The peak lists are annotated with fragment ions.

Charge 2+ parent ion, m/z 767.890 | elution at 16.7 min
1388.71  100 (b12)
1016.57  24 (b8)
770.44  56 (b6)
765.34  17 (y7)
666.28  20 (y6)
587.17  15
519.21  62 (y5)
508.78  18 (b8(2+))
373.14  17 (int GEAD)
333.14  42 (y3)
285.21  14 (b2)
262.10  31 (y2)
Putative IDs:
- KRKQNDVFGEADQ	0.99
Mods: none
Formula: C64H103N21O23
Theoretical neutral mass: 1533.7536 Da
Intensity explained: 96%
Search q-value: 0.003
From protein: Rab GDP dissociation inhibitor (Cadr_000002464, A0A5N4C2A3)
Location: 413-425

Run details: Taxonomy: Camelus dromedarius. Recorded for this sample: run type: fraction series; material: supraoptic nucleus; setting: summer; extract: aqueous 2,5-dihydroxybenzoic acid extract, C18 HPLC fraction. Proteolytic digestion was not part of the sample preparation. The data come from impact HD.